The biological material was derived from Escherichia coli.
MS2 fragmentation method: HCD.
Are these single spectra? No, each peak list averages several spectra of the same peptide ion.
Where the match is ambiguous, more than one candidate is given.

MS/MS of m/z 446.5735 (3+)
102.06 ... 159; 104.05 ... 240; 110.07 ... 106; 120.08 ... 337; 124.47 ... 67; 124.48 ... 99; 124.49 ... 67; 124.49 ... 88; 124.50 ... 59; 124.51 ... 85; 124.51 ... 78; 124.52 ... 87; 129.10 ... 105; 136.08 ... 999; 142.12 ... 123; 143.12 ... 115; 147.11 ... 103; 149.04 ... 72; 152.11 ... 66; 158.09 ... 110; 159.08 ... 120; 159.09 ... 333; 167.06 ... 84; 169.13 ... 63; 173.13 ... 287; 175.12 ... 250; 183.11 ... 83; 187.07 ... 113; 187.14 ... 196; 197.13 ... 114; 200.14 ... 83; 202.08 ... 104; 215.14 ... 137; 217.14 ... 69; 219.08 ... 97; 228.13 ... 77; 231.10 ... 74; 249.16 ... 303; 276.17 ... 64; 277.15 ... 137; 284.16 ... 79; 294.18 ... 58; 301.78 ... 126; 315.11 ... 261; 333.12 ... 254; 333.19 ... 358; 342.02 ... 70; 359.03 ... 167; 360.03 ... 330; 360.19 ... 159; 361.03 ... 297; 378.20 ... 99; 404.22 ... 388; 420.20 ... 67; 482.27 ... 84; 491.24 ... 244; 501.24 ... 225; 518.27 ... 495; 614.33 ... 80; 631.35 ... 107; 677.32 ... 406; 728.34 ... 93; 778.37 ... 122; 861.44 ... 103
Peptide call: YLTVTELNAGTR
Confidence: high, 99%
Next best: n/a
Calculated monoisotopic mass: 1336.6987 Da
Share of listed intensity explained: 38%
Taxon: Escherichia coli
Interpreted peaks: E immonium 102.06; Y immonium 136.08; y1-NH3 158.09; y1 175.12; a2 249.16; y2 276.17; b2 277.15; y3 333.19; b3-H2O 360.19; b3 378.20; y4 404.22; y5-NH3 501.24; y5 518.27; y6-NH3 614.33; y6 631.35; y8 861.44